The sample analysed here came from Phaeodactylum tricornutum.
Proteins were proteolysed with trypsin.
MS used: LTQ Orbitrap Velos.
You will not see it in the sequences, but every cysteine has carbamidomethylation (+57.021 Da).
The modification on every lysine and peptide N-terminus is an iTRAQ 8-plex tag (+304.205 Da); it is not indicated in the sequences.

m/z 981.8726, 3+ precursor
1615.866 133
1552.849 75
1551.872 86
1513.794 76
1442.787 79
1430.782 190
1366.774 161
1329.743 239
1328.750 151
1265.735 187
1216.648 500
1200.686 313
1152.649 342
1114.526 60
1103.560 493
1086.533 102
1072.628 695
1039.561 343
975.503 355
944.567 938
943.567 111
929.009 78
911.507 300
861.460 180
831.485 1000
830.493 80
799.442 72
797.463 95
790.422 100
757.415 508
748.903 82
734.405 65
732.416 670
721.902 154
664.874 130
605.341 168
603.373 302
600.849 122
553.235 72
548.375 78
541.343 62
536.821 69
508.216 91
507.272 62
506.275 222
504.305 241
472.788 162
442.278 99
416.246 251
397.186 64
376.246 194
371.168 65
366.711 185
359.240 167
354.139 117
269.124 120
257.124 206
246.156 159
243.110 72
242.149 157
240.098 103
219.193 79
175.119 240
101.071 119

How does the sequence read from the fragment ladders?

Converting the precursor at m/z 981.8726 (3+) to neutral mass gives 2942.596 Da.

y ions in order from the C-terminus, measured from water plus a proton (19.018):
y1 175.119: +156.101 = R
y2 246.156: +71.037 = A
y3 359.240: +113.084 = L/I
y4 506.275: +147.035 = M(+15.99)
y5 605.341: +99.066 = V
y7 861.460: +256.119 = possibly Q + Q
y8 975.503: +114.043 = N
y9 1103.560: +128.057 = Q
y10 1216.648: +113.088 = L/I
y11 1329.743: +113.095 = L/I
y12 1430.782: +101.039 = T
y14 1615.866: +185.084 = tentatively A + N, or G + Q, order unknown
Final y -> MH+: 1327.74 = residues not identified by this step

b series, N-terminal end first, starting from the mass of a proton (1.007):
b1 376.246: +375.239 = A with the terminal +304.21
b2 504.305: +128.059 = Q
b3 603.373: +99.068 = V
b4 732.416: +129.043 = E
b5 831.485: +99.069 = V
b6 944.567: +113.082 = L/I
b7 1072.628: +128.061 = Q
b8 1200.686: +128.058 = Q
b9 1328.750: +128.064 = Q
b10 1442.787: +114.037 = N

From b 1442.787, y 1430.782 and the neutral mass: 71.04 = A

What the steps support is AQVEVLQQQNATLLQN[gap 256.119]VM(ox)LAR; they leave the rest open. Mass does not tell L from I, so L stands for either.

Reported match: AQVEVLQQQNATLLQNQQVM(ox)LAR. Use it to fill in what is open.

256.119 = QQ (calculated 256.117)
The whole peptide comes to 2942.591 Da, against 2942.596 measured.

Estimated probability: 0.99
Ion assignments: [(101.071, "imm. Q"), (175.119, "y1"), (242.149, "int LQ"), (243.110, "int QN"), (246.156, "y2"), (257.124, "int QQ"), (359.240, "y3"), (371.168, "int QQN"), (376.246, "b1"), (442.278, "y4-64"), (504.305, "b2"), (506.275, "y4"), (541.343, "y5-64"), (603.373, "b3"), (605.341, "y5"), (732.416, "b4"), (797.463, "y7-64"), (831.485, "b5"), (861.460, "y7"), (911.507, "y8-64"), (944.567, "b6"), (975.503, "y8"), (1039.561, "y9-64"), (1072.628, "b7"), (1086.533, "y9-17"), (1103.560, "y9"), (1152.649, "y10-64"), (1200.686, "b8"), (1216.648, "y10"), (1265.735, "y11-64"), (1328.750, "b9"), (1329.743, "y11"), (1366.774, "y12-64"), (1430.782, "y12"), (1442.787, "b10"), (1615.866, "y14")]